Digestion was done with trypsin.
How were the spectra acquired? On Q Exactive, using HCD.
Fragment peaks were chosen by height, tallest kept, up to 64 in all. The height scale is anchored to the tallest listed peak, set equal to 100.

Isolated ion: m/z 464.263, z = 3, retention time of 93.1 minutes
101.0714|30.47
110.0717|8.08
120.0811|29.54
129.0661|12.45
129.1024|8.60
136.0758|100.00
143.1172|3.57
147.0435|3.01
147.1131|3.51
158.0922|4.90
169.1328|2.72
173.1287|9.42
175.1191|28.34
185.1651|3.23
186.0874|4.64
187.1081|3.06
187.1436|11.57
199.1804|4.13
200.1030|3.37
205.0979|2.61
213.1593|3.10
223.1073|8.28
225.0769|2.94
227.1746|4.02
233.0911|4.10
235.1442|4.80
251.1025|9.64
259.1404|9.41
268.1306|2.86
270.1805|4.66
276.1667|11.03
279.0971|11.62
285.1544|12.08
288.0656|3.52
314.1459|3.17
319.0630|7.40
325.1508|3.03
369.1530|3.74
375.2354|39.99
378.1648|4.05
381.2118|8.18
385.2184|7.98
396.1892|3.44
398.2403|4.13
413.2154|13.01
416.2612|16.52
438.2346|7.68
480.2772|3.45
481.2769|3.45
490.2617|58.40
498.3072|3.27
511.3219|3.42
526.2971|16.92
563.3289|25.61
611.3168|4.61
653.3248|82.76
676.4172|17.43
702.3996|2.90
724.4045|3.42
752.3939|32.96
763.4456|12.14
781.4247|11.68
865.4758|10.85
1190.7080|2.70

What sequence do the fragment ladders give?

The precursor's neutral mass is 1389.767 Da, given m/z 464.263 and charge 3+.

y ions: C-terminus first, starting mass water plus a proton (19.018):
y1 175.1191: +156.1013 = R
y2 276.1667: +101.0476 = T
y3 375.2354: +99.0687 = V
y4 490.2617: +115.0263 = D
y5 653.3248: +163.0631 = Y
y6 752.3939: +99.0691 = V
y7 865.4758: +113.0819 = L/I
From the last y ion up to MH+: 525.30 = an open gap

b series from the N-terminal end, starting value H+ (1.007):
b? 129.0661: +128.0588 = tentatively Q, or A + G, order unknown
b? 314.1459: +185.0798 = tentatively A + N, or G + Q, order unknown
b? 413.2154: +99.0695 = V
b? 526.2971: +113.0817 = L/I

Partial sequence: [128.0588][185.0798]VLLVYDVTR. Leu and Ile weigh the same, so both are written L.

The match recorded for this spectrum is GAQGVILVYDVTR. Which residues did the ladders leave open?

128.0588 = GA (calculated 128.059)
185.0798 = QG (calculated 185.080)
Total: 1389.762 Da calculated, 1389.767 Da from the precursor.

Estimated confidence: 99%
Assignments:
- a2, 101.0714
- b2, 129.0661
- Y immonium, 136.0758
- y1-NH3, 158.0922
- y1, 175.1191
- internal VI-CO, 185.1651
- internal QG, 186.0874
- internal IL-CO, 199.1804
- internal AQ, 200.1030
- internal VI, 213.1593
- internal IL, 227.1746
- y2-NH3, 259.1404
- internal GVI, 270.1805
- y2, 276.1667
- internal YD, 279.0971
- internal QGV, 285.1544
- b4, 314.1459
- y3, 375.2354
- internal VYD, 378.1648
- a5, 385.2184
- b5-NH3, 396.1892
- internal QGVI, 398.2403
- b5, 413.2154
- y4, 490.2617
- a6, 498.3072
- b6, 526.2971
- y5, 653.3248
- y6, 752.3939
- y7, 865.4758
Another precursor seems to contribute: YSLFGALR, 2+, precursor 463.76. Ions: b2 251.1025, y4 416.2612, y5 563.3289, y6 676.4172, y7 763.4456